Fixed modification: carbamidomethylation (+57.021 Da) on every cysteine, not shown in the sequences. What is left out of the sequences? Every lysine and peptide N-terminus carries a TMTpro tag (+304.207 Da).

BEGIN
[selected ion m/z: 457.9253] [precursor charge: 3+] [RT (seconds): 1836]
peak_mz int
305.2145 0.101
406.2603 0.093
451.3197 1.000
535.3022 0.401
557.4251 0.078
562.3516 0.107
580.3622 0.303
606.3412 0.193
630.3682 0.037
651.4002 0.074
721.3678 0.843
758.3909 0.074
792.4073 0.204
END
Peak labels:
305.2145 cleaved tag
406.2603 b1
451.3197 y1
535.3022 b2
562.3516 y2-18
580.3622 y2
606.3412 b3
651.4002 y3
721.3678 b4
792.4073 b5
Assignment: TEADAEK (99%)
PTMs: only the fixed ones
Chemical formula: C46[13C]14H100N10[15N]4O21
Precursor error: +0.2 ppm
Backbone bonds with an ion: 6 of 6
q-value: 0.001
Taxon: Homo sapiens
Stretches of unproven order: none

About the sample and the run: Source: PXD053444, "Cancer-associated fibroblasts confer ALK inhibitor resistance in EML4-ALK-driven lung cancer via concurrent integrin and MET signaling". Taxon: Homo sapiens. Recorded for this sample: run type: fraction series; extract: whole proteome (no phospho-enrichment); tmt channels: vehicle (DMSO) or ALK inhibitor (AL1), monoculture or coculture with fibroblasts, 4 replicates each; fraction: 05. Digestion of the proteins employed trypsin. Note that the instrument was Q Exactive.